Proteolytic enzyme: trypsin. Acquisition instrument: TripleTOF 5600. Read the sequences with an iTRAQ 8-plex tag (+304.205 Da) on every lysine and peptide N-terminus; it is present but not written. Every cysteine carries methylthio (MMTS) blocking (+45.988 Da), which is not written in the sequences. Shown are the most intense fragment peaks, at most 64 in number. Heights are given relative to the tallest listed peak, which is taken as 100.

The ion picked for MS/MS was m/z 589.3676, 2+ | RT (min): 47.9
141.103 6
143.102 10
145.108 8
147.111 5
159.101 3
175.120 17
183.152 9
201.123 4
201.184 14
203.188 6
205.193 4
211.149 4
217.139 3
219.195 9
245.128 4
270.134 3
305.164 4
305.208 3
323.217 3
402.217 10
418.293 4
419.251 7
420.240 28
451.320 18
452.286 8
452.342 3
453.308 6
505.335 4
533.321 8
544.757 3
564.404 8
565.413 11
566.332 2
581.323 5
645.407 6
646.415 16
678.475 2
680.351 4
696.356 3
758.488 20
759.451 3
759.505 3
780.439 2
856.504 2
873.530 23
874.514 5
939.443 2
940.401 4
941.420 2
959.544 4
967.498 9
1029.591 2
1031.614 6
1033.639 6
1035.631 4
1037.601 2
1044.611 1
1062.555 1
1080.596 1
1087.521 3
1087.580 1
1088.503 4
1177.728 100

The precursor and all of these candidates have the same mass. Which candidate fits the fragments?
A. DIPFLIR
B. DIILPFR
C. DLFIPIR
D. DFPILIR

Answer: B
For the b and y ions, the match counts are 5 for A, 7 for B, 5 for C and 3 for D.

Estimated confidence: 0.98
Explained peaks: 1177.728 p, 420.240 b1, 758.488 y6, 175.120 y1, 646.415 b3, 402.217 y3-NH3, 533.321 b2, 645.407 y5, 305.164 y2-NH3, 505.335 a2, 759.505 b4